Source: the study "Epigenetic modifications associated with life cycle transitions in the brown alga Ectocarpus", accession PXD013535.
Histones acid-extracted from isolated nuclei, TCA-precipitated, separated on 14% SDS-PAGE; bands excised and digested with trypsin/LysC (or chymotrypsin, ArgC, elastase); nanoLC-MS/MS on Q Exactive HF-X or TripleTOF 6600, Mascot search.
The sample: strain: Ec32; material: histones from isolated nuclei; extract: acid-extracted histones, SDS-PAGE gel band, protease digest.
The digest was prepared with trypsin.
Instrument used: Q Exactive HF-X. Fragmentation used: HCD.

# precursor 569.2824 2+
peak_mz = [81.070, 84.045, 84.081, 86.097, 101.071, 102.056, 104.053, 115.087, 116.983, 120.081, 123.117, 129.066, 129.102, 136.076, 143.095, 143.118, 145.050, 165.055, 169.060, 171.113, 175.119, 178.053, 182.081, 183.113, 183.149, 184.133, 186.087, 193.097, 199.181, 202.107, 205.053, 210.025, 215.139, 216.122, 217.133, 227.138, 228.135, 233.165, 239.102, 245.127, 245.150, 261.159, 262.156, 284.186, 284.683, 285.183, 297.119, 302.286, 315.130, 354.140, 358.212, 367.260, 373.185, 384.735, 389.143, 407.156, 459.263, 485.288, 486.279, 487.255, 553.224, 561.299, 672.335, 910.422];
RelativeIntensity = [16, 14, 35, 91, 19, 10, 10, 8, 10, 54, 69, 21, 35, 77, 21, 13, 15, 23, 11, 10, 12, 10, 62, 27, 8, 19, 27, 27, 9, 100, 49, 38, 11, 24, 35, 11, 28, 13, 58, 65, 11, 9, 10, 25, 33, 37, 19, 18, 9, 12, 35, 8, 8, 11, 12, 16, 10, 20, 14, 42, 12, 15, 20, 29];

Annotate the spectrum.
- y1, 182.081
- y2, 239.102
- y5, 553.224
- y8, 910.422
- b2, 129.066
- b3, 228.135
- y4-NH3, 407.156
- a2, 101.071
- int. EGQ-H2O, 297.119
- int. EGQ, 315.130
- int. PFL, 358.212
- int. PFLE, 487.255
- int. PFLEGQ, 672.335
- Imm-E-H2O, 84.045
- Imm-L/I, 86.097
- Imm-E, 102.056
- Imm-F, 120.081
- Imm-Y, 136.076

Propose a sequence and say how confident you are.
1) GAVPFLEGQGY: firm, 99%

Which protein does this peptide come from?
Light harvesting complex protein (LHCP8, D7G0D5), residues 206 to 216.

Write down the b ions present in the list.
b2 and b3.

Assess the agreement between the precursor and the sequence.
A theoretical m/z of 569.2824 puts the error at 0.0 ppm.

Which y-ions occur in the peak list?
y1, y2, y5 and y8.